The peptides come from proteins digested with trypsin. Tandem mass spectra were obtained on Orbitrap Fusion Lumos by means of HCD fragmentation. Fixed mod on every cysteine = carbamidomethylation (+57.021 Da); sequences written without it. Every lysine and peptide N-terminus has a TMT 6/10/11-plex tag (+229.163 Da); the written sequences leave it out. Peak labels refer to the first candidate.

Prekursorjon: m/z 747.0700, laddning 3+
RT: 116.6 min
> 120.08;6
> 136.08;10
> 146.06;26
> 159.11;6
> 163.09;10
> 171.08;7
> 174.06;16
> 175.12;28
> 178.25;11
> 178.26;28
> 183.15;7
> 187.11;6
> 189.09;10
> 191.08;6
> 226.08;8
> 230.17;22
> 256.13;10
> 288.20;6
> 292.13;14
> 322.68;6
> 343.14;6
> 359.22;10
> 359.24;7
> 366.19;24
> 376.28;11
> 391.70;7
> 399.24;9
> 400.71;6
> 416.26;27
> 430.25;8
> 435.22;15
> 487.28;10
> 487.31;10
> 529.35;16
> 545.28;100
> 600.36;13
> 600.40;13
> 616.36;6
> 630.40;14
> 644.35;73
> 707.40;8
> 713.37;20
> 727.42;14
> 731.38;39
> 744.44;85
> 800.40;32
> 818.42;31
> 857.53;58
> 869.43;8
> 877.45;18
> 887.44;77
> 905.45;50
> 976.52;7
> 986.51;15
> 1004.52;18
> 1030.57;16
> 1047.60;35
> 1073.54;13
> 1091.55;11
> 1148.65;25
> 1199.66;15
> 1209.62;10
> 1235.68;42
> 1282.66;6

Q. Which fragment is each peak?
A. 175.12 = y1 | 288.20 = y2 | 359.24 = y3 | 416.26 = y4 | 529.35 = y5 | 630.40 = y6 | 744.44 = y7 | 857.53 = y8 | 1047.60 = y9 | 1148.65 = y10 | 1235.68 = y11 | 359.22 = b1 | 430.25 = b2 | 545.28 = b3 | 644.35 = b4 | 731.38 = b5 | 818.42 = b6 | 905.45 = b7 | 1004.52 = b8 | 1091.55 = b9 | 399.24 = y4-17 | 727.42 = y7-17 | 1030.57 = y9-17 | 713.37 = b5-18 | 800.40 = b6-18 | 887.44 = b7-18 | 986.51 = b8-18 | 1073.54 = b9-18 | 616.36 = a4 | 877.45 = a7 | 976.52 = a8 | 159.11 = internal-VS-28 | 171.08 = internal-ST-18 | 187.11 = internal-VS | 189.09 = internal-ST | 292.13 = internal-TW(kyn) | 230.17 = tag ion

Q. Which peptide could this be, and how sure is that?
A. EADVSSSVSTW(kyn)INTIGAIR (very likely)

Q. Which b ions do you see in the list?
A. b1, b2, b3, b4, b5, b6, b7, b8 and b9.

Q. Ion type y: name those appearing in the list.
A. y1, y2, y3, y4, y5, y6, y7, y8, y9, y10 and y11.

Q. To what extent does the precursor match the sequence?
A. +8.3 ppm, based on a calculated m/z of 747.0638.

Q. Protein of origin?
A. DUF1156 domain-containing protein (Dhaf_0638, B8FV57), residues 423 to 441.